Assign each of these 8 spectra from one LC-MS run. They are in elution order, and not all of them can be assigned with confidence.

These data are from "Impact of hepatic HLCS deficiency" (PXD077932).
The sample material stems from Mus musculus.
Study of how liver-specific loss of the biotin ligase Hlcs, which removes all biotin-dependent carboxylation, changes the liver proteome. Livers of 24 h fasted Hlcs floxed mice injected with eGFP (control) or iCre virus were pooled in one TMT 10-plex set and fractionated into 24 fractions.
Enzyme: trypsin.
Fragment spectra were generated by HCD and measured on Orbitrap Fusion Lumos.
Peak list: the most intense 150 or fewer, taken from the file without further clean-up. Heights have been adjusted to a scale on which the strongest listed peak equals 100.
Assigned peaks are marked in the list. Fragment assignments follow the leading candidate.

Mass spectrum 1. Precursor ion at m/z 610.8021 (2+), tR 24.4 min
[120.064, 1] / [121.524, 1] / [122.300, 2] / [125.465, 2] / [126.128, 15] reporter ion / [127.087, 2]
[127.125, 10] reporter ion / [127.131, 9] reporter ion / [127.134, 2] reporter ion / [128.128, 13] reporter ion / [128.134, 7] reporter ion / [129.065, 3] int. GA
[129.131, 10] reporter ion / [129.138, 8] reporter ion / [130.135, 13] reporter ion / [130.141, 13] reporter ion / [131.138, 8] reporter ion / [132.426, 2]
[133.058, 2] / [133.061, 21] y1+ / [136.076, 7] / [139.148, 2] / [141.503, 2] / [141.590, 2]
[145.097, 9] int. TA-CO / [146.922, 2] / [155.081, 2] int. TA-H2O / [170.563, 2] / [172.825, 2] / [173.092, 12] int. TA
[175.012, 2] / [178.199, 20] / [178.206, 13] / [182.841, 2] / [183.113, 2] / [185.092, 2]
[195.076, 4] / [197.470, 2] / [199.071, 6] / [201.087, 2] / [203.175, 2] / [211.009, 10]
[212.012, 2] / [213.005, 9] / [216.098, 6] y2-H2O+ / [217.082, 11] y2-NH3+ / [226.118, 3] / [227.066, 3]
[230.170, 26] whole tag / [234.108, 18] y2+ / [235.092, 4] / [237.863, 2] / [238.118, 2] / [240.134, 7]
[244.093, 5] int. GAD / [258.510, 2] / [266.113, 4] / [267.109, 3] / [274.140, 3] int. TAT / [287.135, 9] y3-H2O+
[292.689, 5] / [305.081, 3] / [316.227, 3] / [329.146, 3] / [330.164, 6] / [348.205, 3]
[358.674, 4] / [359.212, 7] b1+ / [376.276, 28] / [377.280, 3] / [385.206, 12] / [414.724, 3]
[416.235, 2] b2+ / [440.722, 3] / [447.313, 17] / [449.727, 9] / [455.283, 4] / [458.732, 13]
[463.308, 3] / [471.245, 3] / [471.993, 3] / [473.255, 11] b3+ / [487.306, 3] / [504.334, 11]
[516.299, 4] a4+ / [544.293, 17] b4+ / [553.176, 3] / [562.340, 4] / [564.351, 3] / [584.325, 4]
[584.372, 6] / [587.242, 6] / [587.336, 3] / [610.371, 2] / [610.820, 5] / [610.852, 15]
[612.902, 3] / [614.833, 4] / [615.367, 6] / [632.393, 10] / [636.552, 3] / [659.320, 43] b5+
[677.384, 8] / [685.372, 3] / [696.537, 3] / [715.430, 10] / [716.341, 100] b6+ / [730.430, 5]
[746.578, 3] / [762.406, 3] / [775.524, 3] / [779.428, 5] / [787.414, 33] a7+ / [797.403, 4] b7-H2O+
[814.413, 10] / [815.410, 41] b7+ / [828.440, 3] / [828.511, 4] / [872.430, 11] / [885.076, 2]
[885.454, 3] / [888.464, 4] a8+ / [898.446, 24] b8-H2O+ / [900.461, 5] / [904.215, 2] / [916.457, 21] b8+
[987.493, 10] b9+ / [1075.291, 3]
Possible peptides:
1. [TMT6plex]-EGGADGVTATN: 0.99
PTMs: a TMT 6/10/11-plex tag on the N-terminus
Organism: Mus musculus

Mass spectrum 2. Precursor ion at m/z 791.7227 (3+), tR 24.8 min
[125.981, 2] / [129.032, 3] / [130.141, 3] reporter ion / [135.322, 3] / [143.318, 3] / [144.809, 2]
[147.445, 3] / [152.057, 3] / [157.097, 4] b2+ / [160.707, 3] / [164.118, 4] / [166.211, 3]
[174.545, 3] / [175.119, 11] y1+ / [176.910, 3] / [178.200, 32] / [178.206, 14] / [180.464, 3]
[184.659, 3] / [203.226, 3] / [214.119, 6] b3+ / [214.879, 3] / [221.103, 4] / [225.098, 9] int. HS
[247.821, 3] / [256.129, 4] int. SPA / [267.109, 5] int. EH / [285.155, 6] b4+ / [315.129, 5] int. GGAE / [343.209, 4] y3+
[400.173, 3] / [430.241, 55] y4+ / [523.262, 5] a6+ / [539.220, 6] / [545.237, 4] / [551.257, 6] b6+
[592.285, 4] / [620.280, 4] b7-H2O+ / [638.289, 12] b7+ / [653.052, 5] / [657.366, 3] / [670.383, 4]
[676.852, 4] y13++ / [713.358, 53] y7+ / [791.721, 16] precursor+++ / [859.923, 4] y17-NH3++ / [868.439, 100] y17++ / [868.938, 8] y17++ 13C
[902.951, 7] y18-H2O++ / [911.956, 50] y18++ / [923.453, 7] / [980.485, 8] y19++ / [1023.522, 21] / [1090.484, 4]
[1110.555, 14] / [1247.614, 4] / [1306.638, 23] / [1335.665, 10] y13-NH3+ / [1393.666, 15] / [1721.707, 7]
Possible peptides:
1. VGGAEHSPASQPSLARDPADSPAR: 0.90
PTMs: none
Organism: Mus musculus

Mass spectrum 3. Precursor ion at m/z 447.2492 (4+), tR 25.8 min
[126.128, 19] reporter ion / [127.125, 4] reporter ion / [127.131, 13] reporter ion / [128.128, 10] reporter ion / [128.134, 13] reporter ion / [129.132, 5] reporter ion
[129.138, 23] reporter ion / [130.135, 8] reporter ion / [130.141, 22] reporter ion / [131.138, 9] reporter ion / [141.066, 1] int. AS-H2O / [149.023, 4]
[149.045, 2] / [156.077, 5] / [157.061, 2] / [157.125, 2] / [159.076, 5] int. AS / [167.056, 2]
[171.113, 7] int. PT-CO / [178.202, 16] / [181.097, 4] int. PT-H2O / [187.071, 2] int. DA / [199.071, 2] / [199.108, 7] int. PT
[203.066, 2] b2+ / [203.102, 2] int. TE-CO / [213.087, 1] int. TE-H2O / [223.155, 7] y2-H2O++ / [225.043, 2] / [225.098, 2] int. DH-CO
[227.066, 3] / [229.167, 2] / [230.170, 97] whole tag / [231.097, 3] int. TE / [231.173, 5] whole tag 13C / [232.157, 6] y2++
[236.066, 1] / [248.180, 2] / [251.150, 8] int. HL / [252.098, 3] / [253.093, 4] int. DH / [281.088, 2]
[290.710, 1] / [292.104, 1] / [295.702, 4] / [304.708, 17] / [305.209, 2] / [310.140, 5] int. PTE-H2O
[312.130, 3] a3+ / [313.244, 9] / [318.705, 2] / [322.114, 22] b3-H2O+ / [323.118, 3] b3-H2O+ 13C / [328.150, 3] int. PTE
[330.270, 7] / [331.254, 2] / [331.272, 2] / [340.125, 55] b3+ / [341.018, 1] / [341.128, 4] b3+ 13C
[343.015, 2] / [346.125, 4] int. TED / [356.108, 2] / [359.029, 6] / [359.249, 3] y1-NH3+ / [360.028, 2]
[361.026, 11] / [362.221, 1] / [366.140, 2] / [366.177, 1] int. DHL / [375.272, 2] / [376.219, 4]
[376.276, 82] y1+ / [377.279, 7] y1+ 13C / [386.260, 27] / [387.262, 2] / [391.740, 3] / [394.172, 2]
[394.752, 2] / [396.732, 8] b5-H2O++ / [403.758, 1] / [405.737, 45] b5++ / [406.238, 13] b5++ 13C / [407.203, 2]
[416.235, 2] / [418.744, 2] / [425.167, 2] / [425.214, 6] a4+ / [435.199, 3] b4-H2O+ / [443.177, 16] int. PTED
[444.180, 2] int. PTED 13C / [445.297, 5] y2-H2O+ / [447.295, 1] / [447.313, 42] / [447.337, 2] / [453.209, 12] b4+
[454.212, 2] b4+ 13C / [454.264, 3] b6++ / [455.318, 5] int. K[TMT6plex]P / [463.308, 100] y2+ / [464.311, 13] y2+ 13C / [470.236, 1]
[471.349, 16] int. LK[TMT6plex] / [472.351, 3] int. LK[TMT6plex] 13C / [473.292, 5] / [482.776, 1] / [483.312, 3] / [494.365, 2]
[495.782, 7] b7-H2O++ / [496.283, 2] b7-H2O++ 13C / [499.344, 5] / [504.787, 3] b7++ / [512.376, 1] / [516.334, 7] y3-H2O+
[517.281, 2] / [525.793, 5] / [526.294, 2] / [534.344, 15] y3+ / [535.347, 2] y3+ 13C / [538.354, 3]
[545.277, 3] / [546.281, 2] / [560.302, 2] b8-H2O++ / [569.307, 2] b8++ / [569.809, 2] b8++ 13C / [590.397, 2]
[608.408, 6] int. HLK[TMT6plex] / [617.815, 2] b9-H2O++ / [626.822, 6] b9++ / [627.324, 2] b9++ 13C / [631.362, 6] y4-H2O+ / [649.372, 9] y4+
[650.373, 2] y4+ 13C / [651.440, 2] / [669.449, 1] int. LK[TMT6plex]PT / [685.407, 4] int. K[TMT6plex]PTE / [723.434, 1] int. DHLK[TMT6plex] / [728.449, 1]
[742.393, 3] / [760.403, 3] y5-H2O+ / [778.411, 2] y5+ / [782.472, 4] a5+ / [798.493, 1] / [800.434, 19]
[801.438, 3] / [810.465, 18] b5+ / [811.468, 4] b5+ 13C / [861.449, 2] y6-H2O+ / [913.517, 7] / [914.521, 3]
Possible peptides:
1. SDHLK[TMT6plex]PTEDASK[TMT6plex]: 0.99
PTMs: a TMT 6/10/11-plex tag on K5 and a TMT 6/10/11-plex tag on K12
Organism: Mus musculus

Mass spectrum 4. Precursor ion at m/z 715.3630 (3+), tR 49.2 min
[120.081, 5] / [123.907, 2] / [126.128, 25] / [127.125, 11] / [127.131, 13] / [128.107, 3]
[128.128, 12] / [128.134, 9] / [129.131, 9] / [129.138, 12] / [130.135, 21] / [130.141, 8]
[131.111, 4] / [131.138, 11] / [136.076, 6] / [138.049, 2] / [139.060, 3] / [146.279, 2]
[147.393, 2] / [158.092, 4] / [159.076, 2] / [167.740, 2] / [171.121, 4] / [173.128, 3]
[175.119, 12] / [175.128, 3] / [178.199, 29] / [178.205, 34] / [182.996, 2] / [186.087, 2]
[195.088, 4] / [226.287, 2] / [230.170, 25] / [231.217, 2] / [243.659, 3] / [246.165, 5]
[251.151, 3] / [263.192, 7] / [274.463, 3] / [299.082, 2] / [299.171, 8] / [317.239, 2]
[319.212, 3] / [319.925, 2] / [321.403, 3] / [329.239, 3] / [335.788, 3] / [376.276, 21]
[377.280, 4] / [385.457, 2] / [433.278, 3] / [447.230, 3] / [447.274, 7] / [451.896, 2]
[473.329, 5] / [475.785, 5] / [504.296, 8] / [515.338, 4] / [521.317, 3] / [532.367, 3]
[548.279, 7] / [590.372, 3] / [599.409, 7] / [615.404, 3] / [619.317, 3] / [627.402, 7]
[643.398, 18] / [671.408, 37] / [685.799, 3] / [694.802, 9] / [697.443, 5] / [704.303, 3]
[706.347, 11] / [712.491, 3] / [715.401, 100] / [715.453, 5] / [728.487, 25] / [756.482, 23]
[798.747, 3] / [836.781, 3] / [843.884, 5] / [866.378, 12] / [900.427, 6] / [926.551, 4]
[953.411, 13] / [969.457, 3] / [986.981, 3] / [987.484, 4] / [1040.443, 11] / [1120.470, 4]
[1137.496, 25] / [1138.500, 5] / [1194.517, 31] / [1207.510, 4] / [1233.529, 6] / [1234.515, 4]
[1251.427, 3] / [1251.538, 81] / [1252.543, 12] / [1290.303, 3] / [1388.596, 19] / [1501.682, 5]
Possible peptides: no reliable match

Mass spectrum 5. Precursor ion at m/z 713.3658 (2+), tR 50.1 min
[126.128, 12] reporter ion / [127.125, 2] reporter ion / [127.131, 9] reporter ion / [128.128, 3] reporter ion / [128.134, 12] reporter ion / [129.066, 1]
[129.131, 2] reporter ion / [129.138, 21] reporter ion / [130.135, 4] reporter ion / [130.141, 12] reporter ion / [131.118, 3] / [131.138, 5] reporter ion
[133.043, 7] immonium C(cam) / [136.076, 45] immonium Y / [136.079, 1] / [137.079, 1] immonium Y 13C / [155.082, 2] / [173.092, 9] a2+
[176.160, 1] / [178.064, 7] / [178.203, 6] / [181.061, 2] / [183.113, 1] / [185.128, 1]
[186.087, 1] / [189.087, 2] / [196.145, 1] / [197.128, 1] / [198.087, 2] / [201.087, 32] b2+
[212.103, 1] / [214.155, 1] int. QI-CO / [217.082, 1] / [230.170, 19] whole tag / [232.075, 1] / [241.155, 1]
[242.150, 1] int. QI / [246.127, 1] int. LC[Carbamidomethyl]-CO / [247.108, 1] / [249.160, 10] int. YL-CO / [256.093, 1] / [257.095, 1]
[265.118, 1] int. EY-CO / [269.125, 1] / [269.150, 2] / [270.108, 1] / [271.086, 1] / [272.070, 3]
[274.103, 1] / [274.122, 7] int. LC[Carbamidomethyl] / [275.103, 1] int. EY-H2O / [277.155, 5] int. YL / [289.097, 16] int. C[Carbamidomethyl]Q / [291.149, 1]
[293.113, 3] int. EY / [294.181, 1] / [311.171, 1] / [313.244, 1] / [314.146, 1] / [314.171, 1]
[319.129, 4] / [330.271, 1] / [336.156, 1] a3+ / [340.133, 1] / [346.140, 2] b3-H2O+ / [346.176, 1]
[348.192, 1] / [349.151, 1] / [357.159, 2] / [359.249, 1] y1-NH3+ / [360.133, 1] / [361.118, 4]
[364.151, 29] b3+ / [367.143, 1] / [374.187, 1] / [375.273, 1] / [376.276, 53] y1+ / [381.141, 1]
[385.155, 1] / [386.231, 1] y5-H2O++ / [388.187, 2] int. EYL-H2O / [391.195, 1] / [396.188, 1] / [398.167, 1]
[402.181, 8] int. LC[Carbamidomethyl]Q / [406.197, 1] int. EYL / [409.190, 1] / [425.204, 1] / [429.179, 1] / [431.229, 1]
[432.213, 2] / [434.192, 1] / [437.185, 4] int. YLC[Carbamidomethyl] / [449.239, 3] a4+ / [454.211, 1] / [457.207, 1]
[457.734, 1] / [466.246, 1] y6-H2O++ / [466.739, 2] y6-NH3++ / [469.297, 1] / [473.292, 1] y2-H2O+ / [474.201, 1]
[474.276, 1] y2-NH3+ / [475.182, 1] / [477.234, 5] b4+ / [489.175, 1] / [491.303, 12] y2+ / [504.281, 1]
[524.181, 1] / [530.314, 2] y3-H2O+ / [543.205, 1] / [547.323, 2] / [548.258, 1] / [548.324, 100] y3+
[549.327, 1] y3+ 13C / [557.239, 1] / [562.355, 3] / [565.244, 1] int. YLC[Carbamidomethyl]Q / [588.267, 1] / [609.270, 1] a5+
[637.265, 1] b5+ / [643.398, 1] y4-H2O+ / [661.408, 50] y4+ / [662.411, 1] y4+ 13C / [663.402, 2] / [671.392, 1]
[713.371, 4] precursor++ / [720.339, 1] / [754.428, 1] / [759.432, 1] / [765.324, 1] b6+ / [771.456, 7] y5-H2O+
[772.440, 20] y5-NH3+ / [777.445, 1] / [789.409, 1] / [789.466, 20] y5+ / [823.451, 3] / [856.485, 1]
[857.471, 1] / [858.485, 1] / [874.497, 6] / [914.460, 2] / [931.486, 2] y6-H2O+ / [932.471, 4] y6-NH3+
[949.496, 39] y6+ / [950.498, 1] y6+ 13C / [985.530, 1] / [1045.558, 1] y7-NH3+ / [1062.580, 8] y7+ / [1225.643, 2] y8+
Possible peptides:
1. AEYLC[Carbamidomethyl]QIGDK[TMT6plex]: 0.99
PTMs: carbamidomethylation on C5 and a TMT 6/10/11-plex tag on K10
Organism: Mus musculus

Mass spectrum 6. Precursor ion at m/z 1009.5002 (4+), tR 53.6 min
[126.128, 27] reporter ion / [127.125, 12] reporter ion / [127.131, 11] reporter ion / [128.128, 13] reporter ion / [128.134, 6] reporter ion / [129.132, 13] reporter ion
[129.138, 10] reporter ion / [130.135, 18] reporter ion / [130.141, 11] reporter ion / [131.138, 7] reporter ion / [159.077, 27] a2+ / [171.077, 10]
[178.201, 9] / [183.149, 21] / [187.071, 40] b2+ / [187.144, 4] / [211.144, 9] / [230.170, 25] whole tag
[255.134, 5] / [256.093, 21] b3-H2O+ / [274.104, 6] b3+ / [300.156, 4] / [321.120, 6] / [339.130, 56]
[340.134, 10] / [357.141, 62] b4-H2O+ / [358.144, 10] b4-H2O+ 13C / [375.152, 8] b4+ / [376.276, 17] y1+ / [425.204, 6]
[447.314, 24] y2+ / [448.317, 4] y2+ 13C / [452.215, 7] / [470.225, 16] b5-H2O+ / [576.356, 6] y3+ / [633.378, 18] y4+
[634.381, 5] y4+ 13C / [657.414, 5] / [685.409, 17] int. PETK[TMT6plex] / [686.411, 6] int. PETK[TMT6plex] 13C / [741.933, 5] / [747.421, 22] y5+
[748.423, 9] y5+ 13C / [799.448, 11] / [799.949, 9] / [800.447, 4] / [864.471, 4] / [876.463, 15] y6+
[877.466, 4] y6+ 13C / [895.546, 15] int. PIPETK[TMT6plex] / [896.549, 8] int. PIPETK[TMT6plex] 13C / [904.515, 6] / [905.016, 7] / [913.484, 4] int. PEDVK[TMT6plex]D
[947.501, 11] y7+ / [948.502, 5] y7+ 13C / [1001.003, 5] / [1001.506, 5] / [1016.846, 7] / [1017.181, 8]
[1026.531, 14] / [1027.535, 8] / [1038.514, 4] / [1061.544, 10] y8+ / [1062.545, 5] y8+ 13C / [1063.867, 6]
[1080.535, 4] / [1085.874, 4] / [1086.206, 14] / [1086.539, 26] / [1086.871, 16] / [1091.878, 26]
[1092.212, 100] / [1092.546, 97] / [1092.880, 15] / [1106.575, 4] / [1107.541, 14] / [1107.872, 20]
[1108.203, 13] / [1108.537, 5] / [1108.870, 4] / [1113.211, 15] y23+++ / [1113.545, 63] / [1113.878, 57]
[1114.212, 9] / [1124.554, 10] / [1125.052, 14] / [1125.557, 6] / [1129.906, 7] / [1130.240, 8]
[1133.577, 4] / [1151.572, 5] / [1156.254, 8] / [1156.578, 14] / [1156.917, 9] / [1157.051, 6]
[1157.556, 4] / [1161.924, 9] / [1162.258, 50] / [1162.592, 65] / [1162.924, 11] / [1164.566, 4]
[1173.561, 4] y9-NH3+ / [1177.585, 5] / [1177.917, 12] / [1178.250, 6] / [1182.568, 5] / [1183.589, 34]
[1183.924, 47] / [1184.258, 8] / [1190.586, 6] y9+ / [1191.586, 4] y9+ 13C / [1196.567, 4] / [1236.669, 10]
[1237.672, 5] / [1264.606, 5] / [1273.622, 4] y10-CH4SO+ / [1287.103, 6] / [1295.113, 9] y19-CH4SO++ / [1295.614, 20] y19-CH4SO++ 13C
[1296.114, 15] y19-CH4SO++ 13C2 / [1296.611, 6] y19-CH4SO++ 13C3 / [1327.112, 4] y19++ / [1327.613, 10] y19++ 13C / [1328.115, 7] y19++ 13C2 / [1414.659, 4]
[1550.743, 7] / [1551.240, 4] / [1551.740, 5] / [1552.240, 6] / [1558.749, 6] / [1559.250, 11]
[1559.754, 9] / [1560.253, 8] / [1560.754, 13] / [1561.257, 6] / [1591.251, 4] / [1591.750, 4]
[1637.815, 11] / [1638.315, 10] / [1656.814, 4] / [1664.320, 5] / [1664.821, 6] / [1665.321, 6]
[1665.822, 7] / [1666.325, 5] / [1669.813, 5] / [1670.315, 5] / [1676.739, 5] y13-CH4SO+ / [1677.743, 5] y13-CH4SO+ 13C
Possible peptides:
1. DASTIPIPETK[TMT6plex]PEDVK[TMT6plex]DEC[Carbamidomethyl]NM[Oxidation]ENAENGEAK[TMT6plex]: 0.80
2. DASTIPIPETK[TMT6plex]P[Oxidation]EDVK[TMT6plex]DEC[Carbamidomethyl]NMENAENGEAK[TMT6plex]: 0.05
Organism: Mus musculus

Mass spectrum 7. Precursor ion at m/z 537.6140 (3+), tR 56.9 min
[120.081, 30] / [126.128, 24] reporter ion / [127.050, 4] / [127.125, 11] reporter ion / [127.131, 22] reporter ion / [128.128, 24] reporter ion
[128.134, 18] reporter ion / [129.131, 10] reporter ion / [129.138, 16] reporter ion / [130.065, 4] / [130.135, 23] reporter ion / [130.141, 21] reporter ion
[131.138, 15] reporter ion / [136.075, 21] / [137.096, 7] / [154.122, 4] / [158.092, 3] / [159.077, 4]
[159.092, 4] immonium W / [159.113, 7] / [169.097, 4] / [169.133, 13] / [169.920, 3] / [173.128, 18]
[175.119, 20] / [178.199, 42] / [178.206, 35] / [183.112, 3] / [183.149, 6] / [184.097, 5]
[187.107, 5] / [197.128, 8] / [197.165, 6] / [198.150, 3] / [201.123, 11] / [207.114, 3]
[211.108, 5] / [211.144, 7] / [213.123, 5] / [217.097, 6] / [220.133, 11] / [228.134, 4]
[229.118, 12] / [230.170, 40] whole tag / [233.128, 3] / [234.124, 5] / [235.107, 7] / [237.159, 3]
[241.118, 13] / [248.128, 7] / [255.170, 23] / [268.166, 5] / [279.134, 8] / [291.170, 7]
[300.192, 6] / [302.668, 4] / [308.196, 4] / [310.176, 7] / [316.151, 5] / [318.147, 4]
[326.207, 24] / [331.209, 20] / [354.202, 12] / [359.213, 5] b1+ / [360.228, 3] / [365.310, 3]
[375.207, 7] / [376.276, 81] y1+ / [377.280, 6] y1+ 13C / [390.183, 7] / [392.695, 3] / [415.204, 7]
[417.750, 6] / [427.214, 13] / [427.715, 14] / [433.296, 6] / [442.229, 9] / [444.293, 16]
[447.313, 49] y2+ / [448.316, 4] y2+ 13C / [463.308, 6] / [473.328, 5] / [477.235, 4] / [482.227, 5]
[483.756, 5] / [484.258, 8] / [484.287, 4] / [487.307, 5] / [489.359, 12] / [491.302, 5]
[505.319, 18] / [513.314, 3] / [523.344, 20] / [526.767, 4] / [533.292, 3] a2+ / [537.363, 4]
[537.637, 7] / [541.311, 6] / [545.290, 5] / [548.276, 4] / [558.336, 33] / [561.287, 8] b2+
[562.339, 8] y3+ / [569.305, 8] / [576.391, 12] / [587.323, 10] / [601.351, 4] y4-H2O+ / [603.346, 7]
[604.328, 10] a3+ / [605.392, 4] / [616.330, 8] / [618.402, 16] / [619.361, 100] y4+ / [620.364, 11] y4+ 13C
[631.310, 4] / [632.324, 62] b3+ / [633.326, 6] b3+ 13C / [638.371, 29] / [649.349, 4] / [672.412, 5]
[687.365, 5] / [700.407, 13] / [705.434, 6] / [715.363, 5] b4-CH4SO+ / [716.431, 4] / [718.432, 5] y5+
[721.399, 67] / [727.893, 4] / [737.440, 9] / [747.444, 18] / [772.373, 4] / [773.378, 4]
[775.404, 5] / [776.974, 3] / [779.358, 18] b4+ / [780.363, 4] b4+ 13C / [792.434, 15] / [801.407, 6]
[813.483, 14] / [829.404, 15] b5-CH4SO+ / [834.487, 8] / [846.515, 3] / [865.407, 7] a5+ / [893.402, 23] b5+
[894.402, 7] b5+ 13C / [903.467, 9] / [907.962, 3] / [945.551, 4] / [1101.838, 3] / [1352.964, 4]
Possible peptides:
1. [TMT6plex]-EW[Oxidation]AM[Oxidation]NVGDAK[TMT6plex]: 0.70

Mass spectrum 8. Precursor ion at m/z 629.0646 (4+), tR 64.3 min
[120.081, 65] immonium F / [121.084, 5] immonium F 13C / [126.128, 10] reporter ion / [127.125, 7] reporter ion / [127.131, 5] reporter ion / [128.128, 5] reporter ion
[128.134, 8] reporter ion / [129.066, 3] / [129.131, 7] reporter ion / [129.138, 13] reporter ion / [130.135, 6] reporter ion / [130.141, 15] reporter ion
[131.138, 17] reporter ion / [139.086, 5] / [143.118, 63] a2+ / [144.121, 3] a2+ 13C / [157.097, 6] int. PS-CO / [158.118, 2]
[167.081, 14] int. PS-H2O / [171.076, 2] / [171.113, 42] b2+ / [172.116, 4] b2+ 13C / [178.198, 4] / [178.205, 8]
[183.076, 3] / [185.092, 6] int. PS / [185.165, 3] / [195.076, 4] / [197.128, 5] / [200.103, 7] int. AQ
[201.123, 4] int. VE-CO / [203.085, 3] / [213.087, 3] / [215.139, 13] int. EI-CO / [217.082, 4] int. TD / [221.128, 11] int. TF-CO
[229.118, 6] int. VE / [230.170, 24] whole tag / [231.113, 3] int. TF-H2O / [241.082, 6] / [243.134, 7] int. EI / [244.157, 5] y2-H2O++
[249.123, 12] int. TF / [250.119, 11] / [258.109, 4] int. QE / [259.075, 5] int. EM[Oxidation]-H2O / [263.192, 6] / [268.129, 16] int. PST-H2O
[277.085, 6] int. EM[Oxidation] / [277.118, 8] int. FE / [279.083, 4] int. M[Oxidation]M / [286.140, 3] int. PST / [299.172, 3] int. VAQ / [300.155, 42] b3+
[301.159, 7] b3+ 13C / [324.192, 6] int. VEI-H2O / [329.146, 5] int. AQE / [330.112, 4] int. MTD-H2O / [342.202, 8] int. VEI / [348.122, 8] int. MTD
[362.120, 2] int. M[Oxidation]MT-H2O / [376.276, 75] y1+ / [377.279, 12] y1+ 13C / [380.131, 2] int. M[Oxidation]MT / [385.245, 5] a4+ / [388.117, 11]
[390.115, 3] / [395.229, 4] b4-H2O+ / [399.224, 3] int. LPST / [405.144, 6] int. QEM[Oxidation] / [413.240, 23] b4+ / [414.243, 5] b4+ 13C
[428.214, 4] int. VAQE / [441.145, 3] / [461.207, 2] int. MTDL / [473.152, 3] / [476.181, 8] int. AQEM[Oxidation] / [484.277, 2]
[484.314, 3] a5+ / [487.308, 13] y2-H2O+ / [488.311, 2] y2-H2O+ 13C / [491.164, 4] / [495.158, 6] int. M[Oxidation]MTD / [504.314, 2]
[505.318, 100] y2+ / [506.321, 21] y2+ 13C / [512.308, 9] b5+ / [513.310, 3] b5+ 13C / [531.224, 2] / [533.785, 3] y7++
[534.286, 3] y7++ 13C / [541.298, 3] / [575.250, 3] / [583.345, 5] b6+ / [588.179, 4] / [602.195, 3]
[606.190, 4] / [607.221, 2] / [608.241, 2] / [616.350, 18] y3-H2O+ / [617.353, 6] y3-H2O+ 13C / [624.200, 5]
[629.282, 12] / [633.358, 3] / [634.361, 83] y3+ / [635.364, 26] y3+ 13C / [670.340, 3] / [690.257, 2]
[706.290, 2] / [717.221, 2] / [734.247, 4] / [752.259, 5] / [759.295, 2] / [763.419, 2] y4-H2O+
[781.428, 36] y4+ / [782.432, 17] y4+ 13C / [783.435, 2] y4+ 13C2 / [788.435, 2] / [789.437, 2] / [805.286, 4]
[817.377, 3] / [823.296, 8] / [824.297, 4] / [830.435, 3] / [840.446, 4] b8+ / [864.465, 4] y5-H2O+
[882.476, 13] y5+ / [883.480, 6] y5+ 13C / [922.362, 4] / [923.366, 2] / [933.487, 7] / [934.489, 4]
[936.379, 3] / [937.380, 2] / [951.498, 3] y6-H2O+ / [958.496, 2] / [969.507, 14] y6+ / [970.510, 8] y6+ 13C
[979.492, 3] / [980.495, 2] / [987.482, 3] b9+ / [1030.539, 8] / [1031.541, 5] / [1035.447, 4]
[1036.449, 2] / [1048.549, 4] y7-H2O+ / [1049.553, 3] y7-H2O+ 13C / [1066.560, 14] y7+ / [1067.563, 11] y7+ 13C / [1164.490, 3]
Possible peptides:
1. AVEIVAQEM[Oxidation]MTDLPSTFEEK[TMT6plex]: 0.90
2. AVEIVAQEMM[Oxidation]TDLPSTFEEK[TMT6plex]: 0.10
PTMs: oxidation on M9 and a TMT 6/10/11-plex tag on K20
Organism: Mus musculus